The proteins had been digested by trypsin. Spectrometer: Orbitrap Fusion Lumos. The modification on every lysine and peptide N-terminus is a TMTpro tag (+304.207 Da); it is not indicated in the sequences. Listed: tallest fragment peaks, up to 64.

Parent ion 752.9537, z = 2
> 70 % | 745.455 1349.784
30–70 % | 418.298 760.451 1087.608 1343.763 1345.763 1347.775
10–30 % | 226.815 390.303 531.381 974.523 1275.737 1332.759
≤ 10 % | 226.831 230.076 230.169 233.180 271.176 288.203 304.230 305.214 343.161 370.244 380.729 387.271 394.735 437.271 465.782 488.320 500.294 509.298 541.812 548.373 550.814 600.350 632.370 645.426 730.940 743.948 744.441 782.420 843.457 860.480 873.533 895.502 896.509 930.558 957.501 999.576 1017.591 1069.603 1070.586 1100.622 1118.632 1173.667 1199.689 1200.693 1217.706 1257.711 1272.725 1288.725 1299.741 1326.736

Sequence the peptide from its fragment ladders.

With m/z 752.9537 and charge 2+, the precursor has a neutral mass of 1503.893 Da.

Series: y; read from: C-terminus; start: water plus a proton (19.018):
y2 288.203: +269.185 = possibly L/I + R
y3 387.271: +99.068 = V
y4 488.320: +101.049 = T
y6 632.370: +144.050 = possibly G + S
y7 745.455: +113.085 = L/I
y8 860.480: +115.025 = D
y9 974.523: +114.043 = N
y10 1087.608: +113.085 = L/I
From the final y ion to the full peptide (MH+): 417.29 = L/I with the terminal +304.21

Series: b; read from: N-terminus; start: a proton (1.007):
b1 418.298: +417.291 = L/I with the terminal +304.21
b2 531.381: +113.083 = L/I
b3 645.426: +114.045 = N
b4 760.451: +115.025 = D
b5 873.533: +113.082 = L/I
b6 930.558: +57.025 = G
b7 1017.591: +87.033 = S
b8 1118.632: +101.041 = T
b9 1217.706: +99.074 = V
Last b ion to whole peptide (MH+, less water): 269.18 = possibly L/I + R

Reading, N- to C-terminus: LLNDLGSTV[269.185 Da] (unresolved stretches are given as masses). Mass does not tell L from I, so L stands for either.

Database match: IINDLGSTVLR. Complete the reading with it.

269.185 Da is LR, whose residues add up to 269.185.
Peptide mass: 1503.895 Da (calculated).

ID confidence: very strong
Explained peaks: 288.203: y2, 387.271: y3, 488.320: y4, 632.370: y6, 745.455: y7, 860.480: y8, 974.523: y9, 1087.608: y10, 418.298: b1, 531.381: b2, 645.426: b3, 760.451: b4, 873.533: b5, 930.558: b6, 1017.591: b7, 1118.632: b8, 1217.706: b9, 271.176: y2-NH3, 370.244: y3-NH3, 843.457: y8-NH3, 957.501: y9-NH3, 1069.603: y10-H2O, 1070.586: y10-NH3, 999.576: b7-H2O, 1100.622: b8-H2O, 1199.689: b9-H2O, 390.303: a1, 743.948: precursor-H2O 2+, 744.441: precursor-NH3 2+, 230.076: int. ND, 343.161: int. IND, 305.214: cleaved tag